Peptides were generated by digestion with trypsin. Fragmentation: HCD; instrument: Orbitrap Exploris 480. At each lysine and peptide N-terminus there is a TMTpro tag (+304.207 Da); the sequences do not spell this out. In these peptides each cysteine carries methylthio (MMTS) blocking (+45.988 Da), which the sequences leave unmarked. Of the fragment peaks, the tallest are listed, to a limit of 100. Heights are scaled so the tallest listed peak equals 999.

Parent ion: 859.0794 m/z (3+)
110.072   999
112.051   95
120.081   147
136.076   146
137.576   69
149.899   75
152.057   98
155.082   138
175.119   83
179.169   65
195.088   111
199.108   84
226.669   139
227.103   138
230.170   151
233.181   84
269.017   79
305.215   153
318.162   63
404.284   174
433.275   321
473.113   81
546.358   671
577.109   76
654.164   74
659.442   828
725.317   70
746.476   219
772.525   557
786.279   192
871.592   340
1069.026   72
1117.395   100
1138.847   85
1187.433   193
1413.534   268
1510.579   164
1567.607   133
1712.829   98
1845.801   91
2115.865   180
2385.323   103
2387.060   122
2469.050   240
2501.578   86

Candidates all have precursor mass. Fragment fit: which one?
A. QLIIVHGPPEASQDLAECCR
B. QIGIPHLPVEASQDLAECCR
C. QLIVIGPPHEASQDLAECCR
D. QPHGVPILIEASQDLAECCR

Pick A, QLIIVHGPPEASQDLAECCR. Matching the b and y ions to the spectrum gives 12 for A, 6 for B, 8 for C and 5 for D.

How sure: 99%
What each peak is:
110.072 → immonium H
659.442 → b(3)
546.358 → b(2)
772.525 → b(4)
871.592 → b(5)
433.275 → b(1)
1413.534 → y(12)
1187.433 → y(10)
786.279 → y(6)
1510.579 → y(13)
305.215 → whole tag
155.082 → int(GP)
227.103 → int(PE)
1567.607 → y(14)
195.088 → int(HG)
199.108 → int(PE-28)
175.119 → y(1)
473.113 → y(3)